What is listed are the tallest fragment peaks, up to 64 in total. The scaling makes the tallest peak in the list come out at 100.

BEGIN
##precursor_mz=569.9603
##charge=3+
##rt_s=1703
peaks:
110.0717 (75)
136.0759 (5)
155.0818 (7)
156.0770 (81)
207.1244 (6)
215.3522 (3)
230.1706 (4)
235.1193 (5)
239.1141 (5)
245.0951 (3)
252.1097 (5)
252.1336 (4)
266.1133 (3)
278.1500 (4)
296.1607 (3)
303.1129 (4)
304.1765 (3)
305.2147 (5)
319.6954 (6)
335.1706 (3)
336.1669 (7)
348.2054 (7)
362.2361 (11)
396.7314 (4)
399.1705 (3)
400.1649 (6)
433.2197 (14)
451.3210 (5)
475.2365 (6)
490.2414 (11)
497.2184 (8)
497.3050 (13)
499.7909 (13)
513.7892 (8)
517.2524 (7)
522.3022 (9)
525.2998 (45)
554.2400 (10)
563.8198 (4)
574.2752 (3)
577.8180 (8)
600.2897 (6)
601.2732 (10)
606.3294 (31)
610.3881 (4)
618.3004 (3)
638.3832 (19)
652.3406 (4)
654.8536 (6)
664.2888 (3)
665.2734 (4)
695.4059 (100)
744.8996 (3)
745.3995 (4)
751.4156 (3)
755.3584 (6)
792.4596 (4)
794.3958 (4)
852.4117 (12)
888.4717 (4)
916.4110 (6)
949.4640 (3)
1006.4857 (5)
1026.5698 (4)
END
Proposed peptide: (+304.21)-GYLGPPHQGPPM(+15.99)H [99%]
Formula: C71[13C]7H115N19[15N]2O20S
Explained intensity: 82%
Backbone bonds with an ion: 11 of 12
Observed mass: 1706.859 Da
Termini: one end was not made by the enzyme
Stretches of unproven order: P6-H7
Labelled peaks: immonium H 110.0717, immonium Y 136.0759, GP internal 155.0818, y1 156.0770, PH-CO internal 207.1244, PH internal 235.1193, y2-CH4SO 239.1141, PM(+15.99) internal 245.0951, GPP internal 252.1336, y2 303.1129, whole tag 305.2147, y3-CH4SO 336.1669, b1 362.2361, GPPM(+15.99) internal 399.1705, y3 400.1649, y4-CH4SO 433.2197, y5-CH4SO 490.2414, y4 497.2184, a2 497.3050, b7²⁺ 513.7892, PPHQG internal 517.2524, b2 525.2998, y5 554.2400, b8²⁺ 577.8180, b9²⁺ 606.3294, a3 610.3881, y6-CH4SO 618.3004, b3 638.3832, b10²⁺ 654.8536, y6-NH3 665.2734, b4 695.4059, y7-CH4SO 755.3584, b5 792.4596, y8-CH4SO 852.4117, y8 916.4110, y9-CH4SO 949.4640, y10-CH4SO 1006.4857, b7 1026.5698

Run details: organism=Homo sapiens. Recorded for this sample: material: cells; health: childhood B cell precursor acute lymphoblastic leukemia; extract: soluble protein after heat treatment; fraction: 55. Enzyme: trypsin. Spectra from Q Exactive HF, fragmentation method HCD.